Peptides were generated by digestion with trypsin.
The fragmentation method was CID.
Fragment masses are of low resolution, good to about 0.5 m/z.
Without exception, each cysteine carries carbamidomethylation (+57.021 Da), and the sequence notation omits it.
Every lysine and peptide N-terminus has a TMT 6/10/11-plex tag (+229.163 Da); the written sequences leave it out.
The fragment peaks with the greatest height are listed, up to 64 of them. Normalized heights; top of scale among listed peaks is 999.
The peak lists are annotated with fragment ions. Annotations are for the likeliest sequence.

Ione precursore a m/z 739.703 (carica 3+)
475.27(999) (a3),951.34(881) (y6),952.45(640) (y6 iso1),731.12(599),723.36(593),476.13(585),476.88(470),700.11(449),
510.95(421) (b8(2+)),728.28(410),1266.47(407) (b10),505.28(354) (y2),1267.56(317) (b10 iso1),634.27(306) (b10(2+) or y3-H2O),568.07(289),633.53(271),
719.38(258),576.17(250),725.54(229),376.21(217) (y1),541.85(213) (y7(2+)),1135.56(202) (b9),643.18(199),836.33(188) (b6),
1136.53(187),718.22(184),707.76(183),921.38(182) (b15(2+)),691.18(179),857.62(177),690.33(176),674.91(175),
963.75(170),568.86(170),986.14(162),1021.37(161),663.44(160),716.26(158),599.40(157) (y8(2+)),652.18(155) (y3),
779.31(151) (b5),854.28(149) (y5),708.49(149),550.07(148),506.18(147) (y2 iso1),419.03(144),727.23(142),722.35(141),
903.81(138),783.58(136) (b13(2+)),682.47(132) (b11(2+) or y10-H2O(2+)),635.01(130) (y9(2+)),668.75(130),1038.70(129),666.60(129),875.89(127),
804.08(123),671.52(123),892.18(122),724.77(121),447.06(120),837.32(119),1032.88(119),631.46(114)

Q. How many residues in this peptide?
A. Residue count: 16.

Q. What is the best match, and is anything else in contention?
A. ASDFEGIADMPSDFEK
How sure: 0.99
Also possible: none found

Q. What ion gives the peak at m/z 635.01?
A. Peak at m/z 635.01, assigned y9(2+): the last 9 residues (ADMPSDFEK), charge 2+.

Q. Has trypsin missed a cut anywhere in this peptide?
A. Zero.